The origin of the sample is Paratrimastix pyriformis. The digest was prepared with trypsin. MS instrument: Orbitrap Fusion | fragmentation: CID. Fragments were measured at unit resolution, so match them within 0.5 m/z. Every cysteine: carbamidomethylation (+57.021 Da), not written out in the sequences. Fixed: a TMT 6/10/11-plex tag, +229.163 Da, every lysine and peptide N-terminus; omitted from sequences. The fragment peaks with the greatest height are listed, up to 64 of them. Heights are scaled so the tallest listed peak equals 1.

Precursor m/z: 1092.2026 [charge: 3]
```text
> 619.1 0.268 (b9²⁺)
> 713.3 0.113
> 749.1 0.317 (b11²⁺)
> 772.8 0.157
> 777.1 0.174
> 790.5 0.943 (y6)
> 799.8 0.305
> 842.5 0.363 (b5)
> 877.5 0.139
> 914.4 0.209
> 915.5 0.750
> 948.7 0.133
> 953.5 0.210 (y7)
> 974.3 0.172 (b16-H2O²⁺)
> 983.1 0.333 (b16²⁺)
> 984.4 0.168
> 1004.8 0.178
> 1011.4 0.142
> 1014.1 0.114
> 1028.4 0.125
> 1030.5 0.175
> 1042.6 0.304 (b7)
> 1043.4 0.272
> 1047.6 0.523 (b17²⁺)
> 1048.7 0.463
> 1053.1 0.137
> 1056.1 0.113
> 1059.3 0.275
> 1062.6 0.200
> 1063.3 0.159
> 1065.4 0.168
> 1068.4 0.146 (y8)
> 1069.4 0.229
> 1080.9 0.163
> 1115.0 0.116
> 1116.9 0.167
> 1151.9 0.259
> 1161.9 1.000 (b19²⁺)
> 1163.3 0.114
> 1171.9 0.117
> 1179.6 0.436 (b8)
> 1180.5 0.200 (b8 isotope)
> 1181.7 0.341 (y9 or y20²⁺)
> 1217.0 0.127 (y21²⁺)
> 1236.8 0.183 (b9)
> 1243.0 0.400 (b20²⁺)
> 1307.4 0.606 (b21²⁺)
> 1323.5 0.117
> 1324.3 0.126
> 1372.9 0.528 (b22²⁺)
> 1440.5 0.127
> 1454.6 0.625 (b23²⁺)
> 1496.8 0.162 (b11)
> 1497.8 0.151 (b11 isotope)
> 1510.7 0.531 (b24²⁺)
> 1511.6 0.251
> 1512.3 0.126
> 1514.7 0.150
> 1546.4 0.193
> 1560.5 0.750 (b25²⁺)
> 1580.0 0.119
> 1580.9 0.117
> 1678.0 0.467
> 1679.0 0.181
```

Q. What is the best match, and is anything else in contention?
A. LQELEAEHGPYTPAQAEIDYQMYLVH (99%)